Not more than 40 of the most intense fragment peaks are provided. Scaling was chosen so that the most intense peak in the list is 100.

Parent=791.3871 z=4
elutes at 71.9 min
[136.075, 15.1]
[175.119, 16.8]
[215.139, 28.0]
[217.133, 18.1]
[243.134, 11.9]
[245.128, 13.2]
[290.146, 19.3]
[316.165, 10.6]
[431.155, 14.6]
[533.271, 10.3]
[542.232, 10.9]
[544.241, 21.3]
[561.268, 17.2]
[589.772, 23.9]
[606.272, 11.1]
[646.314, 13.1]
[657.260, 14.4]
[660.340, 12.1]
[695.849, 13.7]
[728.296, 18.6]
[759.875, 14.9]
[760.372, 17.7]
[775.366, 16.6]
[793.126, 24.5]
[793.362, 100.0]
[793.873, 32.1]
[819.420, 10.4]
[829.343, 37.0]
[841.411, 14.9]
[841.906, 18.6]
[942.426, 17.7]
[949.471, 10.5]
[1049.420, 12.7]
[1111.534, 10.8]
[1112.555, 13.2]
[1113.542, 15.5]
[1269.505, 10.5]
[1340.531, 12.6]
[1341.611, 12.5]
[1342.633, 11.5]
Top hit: RPWEQKTDLFVQYPSTMLLTADHDDR, fairly high, 90%
Molecular formula: C140H212N38O44S; Precursor mass error: -1.5 ppm; Explained intensity: 21%; Backbone bonds with an ion: 7 of 25; Observed mass: 3161.519 Da; Order not fixed by the main ion series: R1-L18, H23-D24
Interpreted peaks: y7 = 829.343, y2 = 290.146, y6 = 728.296, y8 = 942.426, y1 = 175.119, imm. Y = 136.075, y5 = 657.260, y4 = 542.232

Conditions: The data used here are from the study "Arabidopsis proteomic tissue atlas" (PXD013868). The analysed material came from Arabidopsis thaliana. The sample: strain: Columbia-0; genotype: wild type. Cleaved with trypsin. The instrument in this experiment was Q Exactive HF; ions were fragmented by HCD.